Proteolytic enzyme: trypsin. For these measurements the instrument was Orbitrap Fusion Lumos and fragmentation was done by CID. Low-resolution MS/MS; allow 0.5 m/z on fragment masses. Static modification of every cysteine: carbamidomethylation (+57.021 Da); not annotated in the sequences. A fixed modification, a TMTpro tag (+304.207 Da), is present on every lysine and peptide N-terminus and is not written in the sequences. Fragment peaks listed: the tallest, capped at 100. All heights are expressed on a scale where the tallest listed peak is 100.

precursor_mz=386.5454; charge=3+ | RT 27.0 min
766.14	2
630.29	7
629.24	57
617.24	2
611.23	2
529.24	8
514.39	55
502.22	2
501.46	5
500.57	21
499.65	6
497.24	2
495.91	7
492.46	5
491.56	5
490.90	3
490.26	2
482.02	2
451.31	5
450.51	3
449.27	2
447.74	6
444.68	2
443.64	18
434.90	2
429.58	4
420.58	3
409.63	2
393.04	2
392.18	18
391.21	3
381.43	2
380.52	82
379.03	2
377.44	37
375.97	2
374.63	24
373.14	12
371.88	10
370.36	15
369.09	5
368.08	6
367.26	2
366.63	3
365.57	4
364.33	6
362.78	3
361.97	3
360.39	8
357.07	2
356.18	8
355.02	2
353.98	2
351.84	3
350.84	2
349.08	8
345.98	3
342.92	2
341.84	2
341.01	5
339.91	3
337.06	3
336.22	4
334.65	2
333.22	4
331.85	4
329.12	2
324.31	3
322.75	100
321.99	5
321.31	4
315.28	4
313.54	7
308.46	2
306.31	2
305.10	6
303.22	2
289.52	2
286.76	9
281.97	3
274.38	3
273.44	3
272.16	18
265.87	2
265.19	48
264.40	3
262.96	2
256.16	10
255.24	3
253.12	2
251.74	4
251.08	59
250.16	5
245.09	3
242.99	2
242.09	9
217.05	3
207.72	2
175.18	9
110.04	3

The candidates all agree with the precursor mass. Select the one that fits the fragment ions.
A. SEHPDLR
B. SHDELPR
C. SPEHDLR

B, sequence SHDELPR. Matching b and y ions: 6 for A, 12 for B and 4 for C.

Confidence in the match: 90%
Assignments:
- 110.04: Imm-H
- 175.18: y1
- 256.16: y6³⁺ or b2-H2O²⁺
- 265.19: b2²⁺
- 272.16: y2
- 322.75: b3²⁺
- 374.63: y6-H2O²⁺
- 380.52: p-H2O³⁺
- 392.18: b1
- 393.04: b1 isotope
- 443.64: b5²⁺
- 514.39: y4
- 529.24: b2
- 629.24: y5
- 630.29: y5 isotope